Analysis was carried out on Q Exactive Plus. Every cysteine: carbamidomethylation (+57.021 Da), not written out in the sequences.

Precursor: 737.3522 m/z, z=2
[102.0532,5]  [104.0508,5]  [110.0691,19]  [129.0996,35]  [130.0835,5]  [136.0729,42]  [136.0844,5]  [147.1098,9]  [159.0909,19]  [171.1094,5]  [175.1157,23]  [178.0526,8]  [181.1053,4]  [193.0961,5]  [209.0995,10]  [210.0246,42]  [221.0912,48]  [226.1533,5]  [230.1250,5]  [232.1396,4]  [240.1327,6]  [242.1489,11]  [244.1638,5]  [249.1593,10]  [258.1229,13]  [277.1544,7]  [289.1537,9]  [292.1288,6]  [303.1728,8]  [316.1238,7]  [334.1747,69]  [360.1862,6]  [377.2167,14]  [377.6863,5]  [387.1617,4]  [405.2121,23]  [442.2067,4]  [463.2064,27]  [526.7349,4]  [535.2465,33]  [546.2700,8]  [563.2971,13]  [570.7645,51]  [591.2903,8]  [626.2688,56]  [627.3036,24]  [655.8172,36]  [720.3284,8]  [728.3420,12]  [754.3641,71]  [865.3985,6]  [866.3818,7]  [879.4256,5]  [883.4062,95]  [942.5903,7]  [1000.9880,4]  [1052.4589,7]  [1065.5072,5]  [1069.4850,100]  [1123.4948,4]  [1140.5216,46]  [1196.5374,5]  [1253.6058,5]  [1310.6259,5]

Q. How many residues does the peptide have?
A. 11 residues in total.

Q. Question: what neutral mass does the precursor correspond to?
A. From (m/z − 1.00728) × 2 we get 1472.690 Da.

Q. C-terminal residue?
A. That is arginine (R).

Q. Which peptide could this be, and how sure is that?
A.
1. YGLAWEKYCQR (confidence 0.99)

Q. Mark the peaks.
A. 175.1157 -> y1, 303.1728 -> y2, 463.2064 -> y3, 626.2688 -> y4, 754.3641 -> y5, 377.6863 -> y5^2, 883.4062 -> y6, 442.2067 -> y6^2, 1069.4850 -> y7, 535.2465 -> y7^2, 1140.5216 -> y8, 570.7645 -> y8^2, 1253.6058 -> y9, 627.3036 -> y9^2, 1310.6259 -> y10, 655.8172 -> y10^2, 221.0912 -> b2, 334.1747 -> b3, 405.2121 -> b4, 591.2903 -> b5, 720.3284 -> b6, 865.3985 -> y6-H2O, 866.3818 -> y6-NH3, 1052.4589 -> y7-NH3, 526.7349 -> y7-NH3^2, 1123.4948 -> y8-NH3, 193.0961 -> a2, 377.2167 -> a4, 563.2971 -> a5, 728.3420 -> precursor-H2O^2, 171.1094 -> int GL, 230.1250 -> int AW-CO, 242.1489 -> int GLA, 258.1229 -> int AW, 316.1238 -> int WE, 387.1617 -> int AWE, 102.0532 -> E immonium, 136.0729 -> Y immonium, 159.0909 -> W immonium

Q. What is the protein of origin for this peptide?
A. Delta(14)-sterol reductase LBR (Lbr, Q3U9G9), residues 606 to 616.

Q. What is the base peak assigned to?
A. m/z 1069.4850 corresponds to y7, i.e. the last 7 residues (WEKYCQR), charge 1+.

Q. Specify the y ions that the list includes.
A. y1, y2, y3, y4, y5, y6, y7, y8, y9 and y10.

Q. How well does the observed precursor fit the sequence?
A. The expected m/z is 737.3508, making the error +1.9 ppm.